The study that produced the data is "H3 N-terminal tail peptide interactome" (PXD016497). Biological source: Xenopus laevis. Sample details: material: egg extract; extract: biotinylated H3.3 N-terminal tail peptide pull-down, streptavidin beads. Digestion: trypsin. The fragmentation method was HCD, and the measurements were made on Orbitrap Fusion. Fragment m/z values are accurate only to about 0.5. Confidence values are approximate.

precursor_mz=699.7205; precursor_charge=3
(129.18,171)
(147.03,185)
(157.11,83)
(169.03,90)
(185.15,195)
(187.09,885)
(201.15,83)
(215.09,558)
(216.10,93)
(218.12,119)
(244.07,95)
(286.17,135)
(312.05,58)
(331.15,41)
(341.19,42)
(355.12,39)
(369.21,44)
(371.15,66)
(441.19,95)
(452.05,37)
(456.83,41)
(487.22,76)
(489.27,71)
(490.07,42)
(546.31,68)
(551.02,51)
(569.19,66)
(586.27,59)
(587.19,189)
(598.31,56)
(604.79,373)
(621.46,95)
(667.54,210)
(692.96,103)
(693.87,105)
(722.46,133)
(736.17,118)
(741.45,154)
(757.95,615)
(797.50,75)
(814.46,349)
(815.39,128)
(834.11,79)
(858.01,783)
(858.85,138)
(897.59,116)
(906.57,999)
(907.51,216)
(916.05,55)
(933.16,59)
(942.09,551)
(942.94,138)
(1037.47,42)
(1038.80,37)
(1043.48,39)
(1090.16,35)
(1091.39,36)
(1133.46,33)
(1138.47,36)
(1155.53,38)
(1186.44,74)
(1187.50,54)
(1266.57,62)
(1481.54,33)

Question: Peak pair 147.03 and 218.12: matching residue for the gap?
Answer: The step is 71.09; alanine (A) has residue mass 71.04 and matches it.

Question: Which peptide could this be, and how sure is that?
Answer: TLAPSIATRPQWTQTNLAK
P(correct): 99%

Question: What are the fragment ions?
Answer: 147.03 y1, 218.12 y2, 331.15 y3, 546.31 y5, 1186.44 y10, 722.46 y12²⁺, 757.95 y13²⁺, 814.46 y14²⁺, 858.01 y15²⁺, 906.57 y16²⁺, 604.79 y16³⁺, 942.09 y17²⁺, 215.09 b2, 286.17 b3, 129.18 y1-H2O, 201.15 y2-NH3, 897.59 y16-H2O²⁺, 933.16 y17-H2O²⁺, 187.09 a2, 693.87 parent-H2O³⁺, 1187.50 y10+i

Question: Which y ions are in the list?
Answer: y1, y2, y3, y5, y10, y12, y13, y14, y15, y16 and y17.

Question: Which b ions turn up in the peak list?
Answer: b2 and b3.

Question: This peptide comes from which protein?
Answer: Treacher Collins-Franceschetti syndrome 1 S homeolog isoform X1 (tcof1.S, A0A8J0UYA2), residues 894 to 912 (not unique: other genes encoding it, 1).